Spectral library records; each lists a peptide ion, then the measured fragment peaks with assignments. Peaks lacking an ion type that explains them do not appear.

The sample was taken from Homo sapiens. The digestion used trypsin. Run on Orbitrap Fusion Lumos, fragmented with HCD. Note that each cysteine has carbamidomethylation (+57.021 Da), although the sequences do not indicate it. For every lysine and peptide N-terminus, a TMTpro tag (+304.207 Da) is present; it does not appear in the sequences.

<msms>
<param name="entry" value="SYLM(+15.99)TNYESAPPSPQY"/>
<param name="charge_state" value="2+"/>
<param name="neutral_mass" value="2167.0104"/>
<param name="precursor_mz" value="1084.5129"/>
<mz_array>136.076 264.133 282.145 292.129 305.215 310.140 392.247 407.192 555.309 591.277 668.394 688.330 815.429 1129.589 1193.585 1258.630 1345.662 1409.664 1410.663 1462.677 1480.696 1481.693</mz_array>
<intensity_array>62 55 179 69 75 58 103 510 78 141 198 999 85 114 70 106 141 129 177 78 78 85</intensity_array>
<assignment>"immonium Y" "int PPS-18" "int PPS" "y2-18" "whole tag" "y2" "b1" "y3" "b2" "y5" "b3" "y6" "b4" "b7-64" "b7" "b8-64" "b9-64" "b9" "b9 isotope" "b10-18" "b10" "b10 isotope"</assignment>
</msms>
ID confidence: 99%

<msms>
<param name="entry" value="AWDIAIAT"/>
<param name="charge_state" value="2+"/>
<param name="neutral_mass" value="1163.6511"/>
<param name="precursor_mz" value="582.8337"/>
<mz_array>120.066 173.092 191.103 286.176 305.214 376.252 677.358 790.443 861.479 974.564</mz_array>
<intensity_array>54 211 62 44 80 148 999 495 897 46</intensity_array>
<assignment>"y1" "y2-18" "y2" "y3-18" "whole tag" "b1" "b3" "b4" "b5" "b6"</assignment>
</msms>
ID confidence: 99%

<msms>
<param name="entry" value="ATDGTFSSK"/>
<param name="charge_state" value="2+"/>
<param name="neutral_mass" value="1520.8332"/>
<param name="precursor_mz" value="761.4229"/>
<mz_array>305.214 348.257 376.252 451.321 477.300 538.352 592.327 625.385 649.348 722.402 750.396 752.419 772.453 869.470 873.500 879.454 897.464 930.522 966.485 984.496 1045.549 1053.516 1071.527 1146.596</mz_array>
<intensity_array>345 161 585 405 178 384 999 502 147 92 351 289 299 69 127 83 344 942 87 317 251 96 175 425</intensity_array>
<assignment>"whole tag" "a1" "b1" "y1" "b2" "y2" "b3" "y3" "b4" "a5" "b5" "p-18(2+)" "y4" "a6" "y5" "b6-18" "b6" "y6" "b7-18" "b7" "y7" "b8-18" "b8" "y8"</assignment>
</msms>
ID confidence: 99%

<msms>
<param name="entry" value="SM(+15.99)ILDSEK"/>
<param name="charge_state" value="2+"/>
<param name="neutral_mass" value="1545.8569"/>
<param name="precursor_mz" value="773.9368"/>
<mz_array>305.215 392.247 451.320 475.284 539.283 580.363 588.368 624.373 652.366 667.395 701.453 741.937 764.930 765.450 782.422 816.479 880.477 895.506 1008.590 1032.553 1091.628 1096.553</mz_array>
<intensity_array>57 50 88 26 29 25 44 17 24 192 37 999 35 29 68 138 59 63 38 51 27 20</intensity_array>
<assignment>"whole tag" "b1" "y1" "b2-64" "b2" "y2" "b3-64" "a3" "b3" "y3" "b4-64" "p-64(2+)" "p-18(2+)" "b4" "y4" "b5-64" "b5" "y5" "y6" "b7-64" "y7-64" "b7"</assignment>
</msms>
ID confidence: 99%